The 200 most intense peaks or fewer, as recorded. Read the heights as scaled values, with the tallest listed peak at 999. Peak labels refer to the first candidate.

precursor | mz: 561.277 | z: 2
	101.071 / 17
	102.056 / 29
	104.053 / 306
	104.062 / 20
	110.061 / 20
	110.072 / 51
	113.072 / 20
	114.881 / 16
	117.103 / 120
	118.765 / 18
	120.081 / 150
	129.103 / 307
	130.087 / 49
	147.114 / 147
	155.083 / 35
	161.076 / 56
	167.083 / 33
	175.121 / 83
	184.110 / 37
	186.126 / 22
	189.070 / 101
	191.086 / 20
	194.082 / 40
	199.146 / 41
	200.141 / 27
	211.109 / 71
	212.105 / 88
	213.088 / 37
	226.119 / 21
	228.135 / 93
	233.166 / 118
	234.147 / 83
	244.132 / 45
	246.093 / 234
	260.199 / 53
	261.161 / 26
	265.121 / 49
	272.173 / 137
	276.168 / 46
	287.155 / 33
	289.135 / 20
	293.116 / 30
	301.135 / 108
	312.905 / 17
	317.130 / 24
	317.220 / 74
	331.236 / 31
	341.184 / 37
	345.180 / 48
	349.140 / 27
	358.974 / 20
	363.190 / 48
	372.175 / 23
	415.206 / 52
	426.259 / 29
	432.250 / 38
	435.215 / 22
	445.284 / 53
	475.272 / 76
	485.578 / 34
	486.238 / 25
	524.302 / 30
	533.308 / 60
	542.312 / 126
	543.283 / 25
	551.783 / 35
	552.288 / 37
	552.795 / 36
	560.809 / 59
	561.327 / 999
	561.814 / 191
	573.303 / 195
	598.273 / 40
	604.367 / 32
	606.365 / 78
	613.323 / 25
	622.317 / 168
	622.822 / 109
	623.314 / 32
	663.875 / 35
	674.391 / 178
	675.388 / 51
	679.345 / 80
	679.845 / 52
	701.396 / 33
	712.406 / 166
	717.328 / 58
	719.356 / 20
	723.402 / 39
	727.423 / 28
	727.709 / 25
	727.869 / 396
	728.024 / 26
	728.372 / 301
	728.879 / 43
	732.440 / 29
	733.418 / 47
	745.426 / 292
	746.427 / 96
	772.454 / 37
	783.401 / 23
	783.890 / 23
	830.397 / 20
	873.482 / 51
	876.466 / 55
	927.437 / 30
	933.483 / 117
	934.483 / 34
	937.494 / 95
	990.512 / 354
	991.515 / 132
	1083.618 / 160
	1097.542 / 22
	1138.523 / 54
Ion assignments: y1 +K at 147.114, y2 +L at 260.199, y3 +A at 331.236, y4 +N at 445.284, y6 +TQ at 674.391, y7 +A at 745.426, y8 +M at 876.466, y9 +G at 933.483, y10 +G at 990.512, b2 +MG at 189.070, b3 +G at 246.093, y1-H2O at 129.103, y1-NH3 at 130.087, y7-H2O at 727.423, a2 at 161.076, int(GGMA) at 317.130, imm(Q) at 101.071, imm(M) at 104.053, y6 isotope at 675.388, y7 isotope at 746.427, y9 isotope at 934.483, y10 isotope at 991.515
First choice: MGGMATQNALK - 99%
PTMs: none | Elemental formula: C45H80N14O15S2 | Calculated mass: 1120.5369 Da | Matched intensity: 29% | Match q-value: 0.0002 | From protein: Type III restriction enzyme, res subunit (DEACI_1511, A0A8S0W2P7) | Order not fixed by the main ion series: T6-Q7
Apparently also in the isolation window: IFPDKPITAKPAETR, charge 3, m/z 561.99; its peaks: y1 at 175.121, b2 at 261.161, y2 at 276.168, y5 at 573.303, y6 at 701.396, y8 at 873.482, y10 at 1083.618

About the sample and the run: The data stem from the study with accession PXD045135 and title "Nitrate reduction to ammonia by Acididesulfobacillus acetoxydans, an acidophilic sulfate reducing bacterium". Sample organism: Acididesulfobacillus acetoxydans. Conditions of this sample: strain: DSM 29876; material: cells; medium: anoxic basal medium with glycerol and yeast extract; time: mid-exponential phase; treatment: nitrate as electron acceptor (20 mM nitrate). Digestion protease: trypsin. Fragmentation was carried out by HCD, with Orbitrap Exploris 480 as the instrument.